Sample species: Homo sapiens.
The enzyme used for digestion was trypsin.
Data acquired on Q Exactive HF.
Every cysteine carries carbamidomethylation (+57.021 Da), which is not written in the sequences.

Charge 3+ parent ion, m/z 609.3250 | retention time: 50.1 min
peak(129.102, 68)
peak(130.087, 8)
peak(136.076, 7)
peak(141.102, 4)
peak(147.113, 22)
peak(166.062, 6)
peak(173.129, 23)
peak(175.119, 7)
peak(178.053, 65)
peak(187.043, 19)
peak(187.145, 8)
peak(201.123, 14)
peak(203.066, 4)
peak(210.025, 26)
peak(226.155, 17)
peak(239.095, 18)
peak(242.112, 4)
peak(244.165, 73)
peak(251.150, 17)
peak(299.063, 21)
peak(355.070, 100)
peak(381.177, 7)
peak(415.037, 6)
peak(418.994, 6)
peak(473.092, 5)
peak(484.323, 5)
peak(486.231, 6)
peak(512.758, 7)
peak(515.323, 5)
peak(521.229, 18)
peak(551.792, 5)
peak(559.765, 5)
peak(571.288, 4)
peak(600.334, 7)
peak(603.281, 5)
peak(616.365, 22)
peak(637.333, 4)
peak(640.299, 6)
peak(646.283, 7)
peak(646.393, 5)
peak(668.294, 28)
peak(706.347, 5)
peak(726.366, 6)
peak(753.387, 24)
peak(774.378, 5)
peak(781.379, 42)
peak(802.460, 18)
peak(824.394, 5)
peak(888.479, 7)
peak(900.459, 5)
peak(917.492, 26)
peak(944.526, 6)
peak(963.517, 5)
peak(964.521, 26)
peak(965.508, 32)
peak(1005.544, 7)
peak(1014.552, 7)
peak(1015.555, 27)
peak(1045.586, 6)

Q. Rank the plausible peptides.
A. RFGCFLKDSVTGTLPK (prob. 0.99)

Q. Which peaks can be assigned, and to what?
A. 244.165 y2, 129.102 y1-H2O, 781.379 b6, 668.294 b5, 917.492 y9, 753.387 y14-NH3^2, 616.365 y6, 147.113 y1, 521.229 b4, 802.460 y8, 226.155 y2-H2O, 130.087 y1-NH3, 512.758 b8^2, 640.299 a5, 1045.586 y10, 900.459 y9-NH3, 515.323 y5

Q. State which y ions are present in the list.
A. y1, y2, y5, y6, y8, y9 and y10.

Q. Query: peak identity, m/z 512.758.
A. The peak at m/z 512.758 is assigned to b8^2, which represents the first 8 residues (RFGCFLKD), charge 2+.